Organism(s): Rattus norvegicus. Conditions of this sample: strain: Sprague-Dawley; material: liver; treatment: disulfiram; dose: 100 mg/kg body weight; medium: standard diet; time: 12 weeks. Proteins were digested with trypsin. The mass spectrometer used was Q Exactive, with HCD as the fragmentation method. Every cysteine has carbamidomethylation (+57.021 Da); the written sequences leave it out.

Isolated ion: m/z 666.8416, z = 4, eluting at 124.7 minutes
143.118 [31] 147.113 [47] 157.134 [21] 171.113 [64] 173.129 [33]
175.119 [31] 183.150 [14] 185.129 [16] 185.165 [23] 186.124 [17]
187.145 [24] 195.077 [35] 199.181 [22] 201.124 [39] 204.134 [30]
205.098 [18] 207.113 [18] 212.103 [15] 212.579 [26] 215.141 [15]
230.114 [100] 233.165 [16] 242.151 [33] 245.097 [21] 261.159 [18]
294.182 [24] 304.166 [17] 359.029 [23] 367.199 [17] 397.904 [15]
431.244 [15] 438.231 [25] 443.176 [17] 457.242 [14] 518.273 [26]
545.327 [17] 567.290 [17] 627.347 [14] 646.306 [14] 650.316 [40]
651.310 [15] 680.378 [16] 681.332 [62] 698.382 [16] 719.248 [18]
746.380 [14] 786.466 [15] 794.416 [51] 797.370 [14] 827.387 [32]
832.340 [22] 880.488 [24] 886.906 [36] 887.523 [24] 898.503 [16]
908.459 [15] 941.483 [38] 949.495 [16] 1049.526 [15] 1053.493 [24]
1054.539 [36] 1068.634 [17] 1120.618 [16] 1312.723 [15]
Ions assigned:
ion	m/z
a2	143.118
y1	147.113
b2	171.113
y2-H2O	186.124
y2	204.134
b3	242.151
y3	367.199
y4	438.231
b8	627.347
y6	650.316
y13-NH3^2	651.310
b9-H2O	680.378
b9	698.382
y16^2	827.387
b11-H2O	880.488
b11	898.503
y10	1053.493
Interpretation: LGALSGAGALSLATYGAHGAQFPDAYGK, 90%
Calculated monoisotopic mass: 2663.3344 Da | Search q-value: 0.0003 | From protein: Transmembrane protein 256 (RGD1563438_predicted, A6HFU5) | Protein positions: 11-38 | Order taken from the database: L1-G2, L4-G8, L10-S11, A13-H18, G19-F22, P23-D24